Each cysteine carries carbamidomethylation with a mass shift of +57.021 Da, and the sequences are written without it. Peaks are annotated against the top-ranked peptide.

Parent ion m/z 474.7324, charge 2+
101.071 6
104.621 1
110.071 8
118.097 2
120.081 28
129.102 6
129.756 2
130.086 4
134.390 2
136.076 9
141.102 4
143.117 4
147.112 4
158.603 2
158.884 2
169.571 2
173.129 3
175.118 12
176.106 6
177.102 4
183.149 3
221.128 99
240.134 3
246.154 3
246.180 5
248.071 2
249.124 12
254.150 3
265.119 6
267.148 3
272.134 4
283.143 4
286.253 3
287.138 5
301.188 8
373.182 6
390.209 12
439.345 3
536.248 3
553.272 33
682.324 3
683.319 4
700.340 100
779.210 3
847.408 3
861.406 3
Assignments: 175.118 = y1 | 390.209 = y3 | 553.272 = y4 | 700.340 = y5 | 847.408 = y6 | 249.124 = b2 | 272.134 = y2-NH3 | 373.182 = y3-NH3 | 536.248 = y4-NH3 | 682.324 = y5-H2O | 683.319 = y5-NH3 | 221.128 = a2 | 265.119 = int YT | 120.081 = imm(F) | 136.076 = imm(Y)
Best candidate: TFFYTNR
Confidence: secure, 99%
Runners-up: none
Modified residues: none; Molecular formula: C45H61N11O12; Explained intensity: 75%; Bonds covered: 5 of 6; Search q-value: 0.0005; Observed mass: 947.450 Da

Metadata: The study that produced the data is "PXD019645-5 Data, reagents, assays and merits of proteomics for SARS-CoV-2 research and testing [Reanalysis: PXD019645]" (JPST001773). For digestion, trypsin was used. Mass spectrometer: Orbitrap Fusion Lumos.